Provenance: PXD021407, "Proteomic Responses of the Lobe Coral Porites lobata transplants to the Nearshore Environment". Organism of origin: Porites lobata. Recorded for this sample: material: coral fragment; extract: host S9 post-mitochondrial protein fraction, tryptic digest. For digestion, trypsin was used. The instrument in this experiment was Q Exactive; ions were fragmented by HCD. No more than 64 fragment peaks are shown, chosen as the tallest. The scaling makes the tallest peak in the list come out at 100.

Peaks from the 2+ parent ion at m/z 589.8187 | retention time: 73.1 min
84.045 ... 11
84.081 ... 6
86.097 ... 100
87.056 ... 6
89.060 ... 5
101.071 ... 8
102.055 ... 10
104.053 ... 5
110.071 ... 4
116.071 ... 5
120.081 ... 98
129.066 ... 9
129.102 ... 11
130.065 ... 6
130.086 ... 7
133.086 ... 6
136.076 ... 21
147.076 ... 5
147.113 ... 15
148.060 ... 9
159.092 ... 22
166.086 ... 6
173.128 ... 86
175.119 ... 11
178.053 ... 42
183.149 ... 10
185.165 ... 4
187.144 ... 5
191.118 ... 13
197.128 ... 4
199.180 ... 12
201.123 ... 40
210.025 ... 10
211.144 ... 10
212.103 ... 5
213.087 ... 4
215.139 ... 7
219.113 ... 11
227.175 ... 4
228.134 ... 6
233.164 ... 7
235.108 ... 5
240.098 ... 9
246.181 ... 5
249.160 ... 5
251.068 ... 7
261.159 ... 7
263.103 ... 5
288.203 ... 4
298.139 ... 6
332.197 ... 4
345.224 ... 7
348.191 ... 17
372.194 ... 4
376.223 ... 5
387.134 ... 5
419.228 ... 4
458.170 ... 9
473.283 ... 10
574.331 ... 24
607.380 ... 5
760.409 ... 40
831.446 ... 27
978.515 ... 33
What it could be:
1. SIFAWTQGLR, 99%
Formula: C55H83N15O14 | Bond coverage: 8 of 9 | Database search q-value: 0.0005 | Protein: Isocitrate dehydrogenase [NADP] (PLOB_00009688, A0ABN8QUX5) | Location: 374-383 | Observed mass: 1177.623 Da | Peptide ends: one end was not made by the enzyme
Interpreted peaks: 175.119 [y1]; 288.203 [y2]; 345.224 [y3]; 473.283 [y4]; 574.331 [y5]; 760.409 [y6]; 831.446 [y7]; 978.515 [y8]; 201.123 [b2]; 348.191 [b3]; 419.228 [b4]; 372.194 [y6-NH3++]; 173.128 [a2]; 191.118 [internal FA-CO]; 219.113 [internal FA]; 233.164 [internal IF-CO]; 261.159 [internal IF]; 332.197 [internal IFA]; 84.045 [Imm-Q-NH3]; 86.097 [Imm-L/I]; 101.071 [Imm-Q]; 120.081 [Imm-F]; 159.092 [Imm-W]